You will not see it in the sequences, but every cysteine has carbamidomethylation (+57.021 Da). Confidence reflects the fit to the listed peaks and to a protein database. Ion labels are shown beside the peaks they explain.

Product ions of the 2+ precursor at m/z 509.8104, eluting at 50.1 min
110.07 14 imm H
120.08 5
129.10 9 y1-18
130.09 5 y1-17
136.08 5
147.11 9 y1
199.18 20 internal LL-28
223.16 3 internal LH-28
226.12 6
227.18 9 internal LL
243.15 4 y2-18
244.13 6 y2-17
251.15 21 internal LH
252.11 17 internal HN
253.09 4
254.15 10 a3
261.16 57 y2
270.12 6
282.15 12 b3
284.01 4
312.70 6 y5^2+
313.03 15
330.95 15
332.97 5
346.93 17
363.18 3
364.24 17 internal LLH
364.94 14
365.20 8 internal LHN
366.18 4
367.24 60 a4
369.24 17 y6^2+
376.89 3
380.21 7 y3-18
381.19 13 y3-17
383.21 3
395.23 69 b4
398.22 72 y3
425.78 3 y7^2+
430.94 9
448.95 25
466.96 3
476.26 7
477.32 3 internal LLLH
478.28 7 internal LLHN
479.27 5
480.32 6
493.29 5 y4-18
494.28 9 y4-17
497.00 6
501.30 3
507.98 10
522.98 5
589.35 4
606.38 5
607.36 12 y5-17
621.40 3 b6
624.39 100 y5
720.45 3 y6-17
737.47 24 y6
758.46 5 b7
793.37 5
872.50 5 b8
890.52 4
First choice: [Gln->pyro-Glu]-QGLLLLHNK
Posterior probability: 0.99
Modified residues: cyclisation to pyroglutamate on the N-terminus
Calculated mass: 1017.5971 Da
Bond coverage: 6 of 8
Source protein: Tubby-related protein 2 (TULP2, O00295)
Residues the ladder does not order: Q1-G2

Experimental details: Organism of origin: Homo sapiens. Proteolytic enzyme: trypsin. Ion dissociation was performed by HCD.